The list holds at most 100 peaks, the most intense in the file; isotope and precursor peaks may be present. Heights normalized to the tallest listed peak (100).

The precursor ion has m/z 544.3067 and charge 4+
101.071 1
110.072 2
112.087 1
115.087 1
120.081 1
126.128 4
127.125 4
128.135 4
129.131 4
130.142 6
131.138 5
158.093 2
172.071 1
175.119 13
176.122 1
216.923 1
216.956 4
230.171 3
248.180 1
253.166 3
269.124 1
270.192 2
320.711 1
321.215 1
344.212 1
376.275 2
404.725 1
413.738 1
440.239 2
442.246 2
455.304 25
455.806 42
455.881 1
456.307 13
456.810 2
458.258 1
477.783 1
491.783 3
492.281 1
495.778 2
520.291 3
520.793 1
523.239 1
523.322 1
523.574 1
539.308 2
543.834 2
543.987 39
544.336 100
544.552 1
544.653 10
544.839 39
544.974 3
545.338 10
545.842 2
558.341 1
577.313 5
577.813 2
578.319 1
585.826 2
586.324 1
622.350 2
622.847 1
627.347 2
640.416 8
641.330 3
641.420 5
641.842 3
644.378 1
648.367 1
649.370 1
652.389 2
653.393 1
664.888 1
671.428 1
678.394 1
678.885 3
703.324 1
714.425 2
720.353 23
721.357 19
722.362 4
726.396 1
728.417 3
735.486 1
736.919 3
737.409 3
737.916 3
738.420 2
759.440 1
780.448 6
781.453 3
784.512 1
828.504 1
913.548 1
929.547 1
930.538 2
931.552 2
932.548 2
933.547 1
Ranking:
* [TMT6plex]-RPLDDGVGNQLGALVHQR 0.99
Mods: a TMT 6/10/11-plex tag on the N-terminus
Chemical formula: C90[13C]4H157N30[15N]O28
Theoretical neutral mass: 2173.1919 Da
Precursor error: +2.7 ppm
Share of listed intensity explained: 17%
Protein match: Far upstream element binding protein 3 (Fubp3, G3V829)
Residues: 58-75
Observed mass: 2173.198 Da
Fragment assignments:
- 101.071: imm(Q)
- 110.072: imm(H)
- 112.087: imm(R-NH3)
- 126.128: reporter
- 127.125: reporter
- 128.135: reporter
- 129.131: reporter
- 130.142: reporter
- 131.138: reporter
- 158.093: y1-NH3
- 175.119: y1
- 176.122: y1 13C
- 230.171: whole tag
- 404.725: b5-H2O^2
- 413.738: b5^2
- 440.239: y3
- 442.246: b6^2
- 491.783: b7^2
- 492.281: b7^2 13C
- 520.291: b8^2
- 520.793: b8^2 13C
- 539.308: y4
- 577.313: b9^2
- 577.813: b9^2 13C
- 578.319: b9^2 13C2
- 652.389: y5
- 653.393: y5 13C
- 726.396: b12^2
- 780.448: y7
- 781.453: y7 13C

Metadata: Sample origin: Rattus norvegicus. Sample conditions: material: adenohypophysis; multiplexed conditions: negative control and GnRH (gonadorelin) treated. The enzyme used for digestion was trypsin. Instrument: Q Exactive HF (fragmentation by HCD).